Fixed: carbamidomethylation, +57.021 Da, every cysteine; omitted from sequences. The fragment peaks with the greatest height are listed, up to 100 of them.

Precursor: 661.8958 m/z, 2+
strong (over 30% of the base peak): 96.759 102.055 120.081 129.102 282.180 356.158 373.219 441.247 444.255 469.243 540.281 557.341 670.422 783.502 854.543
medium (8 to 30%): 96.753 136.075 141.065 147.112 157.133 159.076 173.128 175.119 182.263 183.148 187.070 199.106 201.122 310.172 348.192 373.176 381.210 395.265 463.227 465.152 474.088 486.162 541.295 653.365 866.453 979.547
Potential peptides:
* [Gln->pyro-Glu]-QFPLALILAPTR (prob. 99%)
Mods: cyclisation to pyroglutamate on the N-terminus
Share of listed intensity explained: 66%
Annotation: 120.081 [imm. F], 175.119 [y1], 199.106 [internal PT], 282.180 [internal PLA], 356.158 [b3], 373.219 [y3], 395.265 [internal PLAL], 441.247 [a4], 444.255 [y4], 469.243 [b4], 540.281 [b5], 557.341 [y5], 653.365 [b6], 670.422 [y6], 783.502 [y7], 854.543 [y8]

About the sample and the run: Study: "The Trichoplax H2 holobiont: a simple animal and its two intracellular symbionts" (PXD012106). Taxon: Trichoplax sp. H2. Experimental condition: material: whole animals. The digesting enzyme was trypsin. Spectra were acquired by HCD fragmentation; the instrument was Q Exactive.